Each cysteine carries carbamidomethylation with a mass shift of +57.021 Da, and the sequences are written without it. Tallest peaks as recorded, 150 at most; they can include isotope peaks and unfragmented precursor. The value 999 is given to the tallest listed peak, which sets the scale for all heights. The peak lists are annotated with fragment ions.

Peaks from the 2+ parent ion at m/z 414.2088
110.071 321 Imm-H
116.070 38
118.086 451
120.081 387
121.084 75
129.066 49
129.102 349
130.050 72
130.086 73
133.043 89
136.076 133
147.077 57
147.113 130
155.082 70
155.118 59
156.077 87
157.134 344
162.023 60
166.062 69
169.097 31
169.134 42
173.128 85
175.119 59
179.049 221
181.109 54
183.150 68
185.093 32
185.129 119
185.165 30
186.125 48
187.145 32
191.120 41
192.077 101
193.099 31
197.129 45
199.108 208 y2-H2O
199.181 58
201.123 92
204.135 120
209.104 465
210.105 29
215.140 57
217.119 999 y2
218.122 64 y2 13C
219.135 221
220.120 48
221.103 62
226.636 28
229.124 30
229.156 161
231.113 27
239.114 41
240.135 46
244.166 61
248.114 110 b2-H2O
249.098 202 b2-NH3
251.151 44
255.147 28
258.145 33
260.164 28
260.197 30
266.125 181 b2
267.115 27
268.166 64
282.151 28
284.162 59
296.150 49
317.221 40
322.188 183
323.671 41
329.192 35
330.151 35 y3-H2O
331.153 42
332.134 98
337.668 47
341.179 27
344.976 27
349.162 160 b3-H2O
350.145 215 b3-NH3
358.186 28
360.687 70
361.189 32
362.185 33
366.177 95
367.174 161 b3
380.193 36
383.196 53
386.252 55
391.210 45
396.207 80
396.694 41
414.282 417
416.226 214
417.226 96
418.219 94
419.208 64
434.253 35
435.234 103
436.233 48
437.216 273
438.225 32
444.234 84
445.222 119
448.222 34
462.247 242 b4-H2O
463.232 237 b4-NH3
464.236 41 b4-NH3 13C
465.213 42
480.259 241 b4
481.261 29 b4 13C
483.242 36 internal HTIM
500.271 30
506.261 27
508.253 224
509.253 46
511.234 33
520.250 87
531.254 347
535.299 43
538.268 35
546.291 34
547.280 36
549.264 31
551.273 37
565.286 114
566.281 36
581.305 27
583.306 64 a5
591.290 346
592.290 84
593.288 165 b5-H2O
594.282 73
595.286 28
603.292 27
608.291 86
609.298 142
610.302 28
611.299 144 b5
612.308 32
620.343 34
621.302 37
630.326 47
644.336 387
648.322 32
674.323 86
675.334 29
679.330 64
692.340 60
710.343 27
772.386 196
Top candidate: QHTIMPT (0.90)
Mass error: +2.8 ppm; Bond coverage: 4 of 6; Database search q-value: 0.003; Protein match: S-methyl-5'-thioadenosine phosphorylase (mtap, Q7ZV22); Organism: Danio rerio; Precursor neutral mass: 826.403 Da; Cleavage: one end was not made by the enzyme

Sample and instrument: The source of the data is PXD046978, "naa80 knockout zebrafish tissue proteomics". Sampled organism(s): Danio rerio. Sample details: material: gut; genotype: wild type. Proteolysis was carried out with trypsin. The fragmentation method was HCD, and the measurements were made on Orbitrap Exploris 480.